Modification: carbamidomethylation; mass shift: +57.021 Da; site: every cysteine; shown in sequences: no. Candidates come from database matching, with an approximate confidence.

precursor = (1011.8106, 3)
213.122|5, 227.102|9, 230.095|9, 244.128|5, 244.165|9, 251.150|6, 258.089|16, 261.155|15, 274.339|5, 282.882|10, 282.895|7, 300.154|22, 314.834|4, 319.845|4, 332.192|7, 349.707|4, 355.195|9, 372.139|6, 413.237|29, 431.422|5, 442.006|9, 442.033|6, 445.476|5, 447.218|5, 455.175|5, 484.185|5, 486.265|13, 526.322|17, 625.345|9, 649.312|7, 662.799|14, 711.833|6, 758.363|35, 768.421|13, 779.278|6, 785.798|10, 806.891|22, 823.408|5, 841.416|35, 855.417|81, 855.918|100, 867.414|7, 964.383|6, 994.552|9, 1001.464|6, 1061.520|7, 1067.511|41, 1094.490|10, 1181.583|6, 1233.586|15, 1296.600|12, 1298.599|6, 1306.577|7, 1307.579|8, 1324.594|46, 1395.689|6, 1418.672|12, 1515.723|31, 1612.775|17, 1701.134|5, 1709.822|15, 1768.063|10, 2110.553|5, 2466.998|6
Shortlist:
- HLGLGFSEPEPCPPPPVQSQTETTDANK - 90%
Theoretical neutral mass: 3032.4186 Da
Mass error: -2.8 ppm
Protein match: Small acidic protein (C11orf58, A0A671YFU4)
Protein's organism: Sparus aurata
Order not shown by the fragments: H1-L2, G3-F6, S7-E8, P9-E10, P11-C12, P16-Q18, S19-E22, N27-K28
Annotated peaks:
213.122|5 [?], 227.102|9 [internal EP], 230.095|9 [internal PC-28], 244.128|5 [y2-17], 244.165|9 [?], 251.150|6 [b2], 258.089|16 [internal PC], 261.155|15 [y2], 274.339|5 [?], 282.882|10 [?], 282.895|7 [?], 300.154|22 [?], 314.834|4 [?], 319.845|4 [?], 332.192|7 [y3], 349.707|4 [?], 355.195|9 [?], 372.139|6 [?], 413.237|29 [?], 431.422|5 [?], 442.006|9 [?], 442.033|6 [?], 445.476|5 [?], 447.218|5 [y4], 455.175|5 [?], 484.185|5 [internal PEPC], 486.265|13 [?], 526.322|17 [?], 625.345|9 [b6], 649.312|7 [y6], 662.799|14 [b12(2+)], 711.833|6 [?], 758.363|35 [y14(2+)], 768.421|13 [?], 779.278|6 [?], 785.798|10 [?], 806.891|22 [y15(2+)], 823.408|5 [b8-18], 841.416|35 [b8], 855.417|81 [y16(2+)], 855.918|100 [y16(2+)+i], 867.414|7 [?], 964.383|6 [?], 994.552|9 [?], 1001.464|6 [?], 1061.520|7 [?], 1067.511|41 [b10], 1094.490|10 [y10], 1181.583|6 [?], 1233.586|15 [?], 1296.600|12 [a12], 1298.599|6 [?], 1306.577|7 [b12-18], 1307.579|8 [b12-18+i], 1324.594|46 [b12], 1395.689|6 [?], 1418.672|12 [y13], 1515.723|31 [y14], 1612.775|17 [y15], 1701.134|5 [?], 1709.822|15 [y16], 1768.063|10 [?], 2110.553|5 [?], 2466.998|6 [?]

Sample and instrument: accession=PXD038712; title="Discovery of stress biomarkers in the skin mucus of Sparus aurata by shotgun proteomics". Source species: Sparus aurata. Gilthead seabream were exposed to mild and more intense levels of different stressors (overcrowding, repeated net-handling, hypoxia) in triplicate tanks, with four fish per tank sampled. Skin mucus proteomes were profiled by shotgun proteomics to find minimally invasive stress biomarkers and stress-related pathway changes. Recorded for this sample: material: skin mucus; treatment: hypoxia. For digestion, trypsin was used. Acquisition was done on Q Exactive.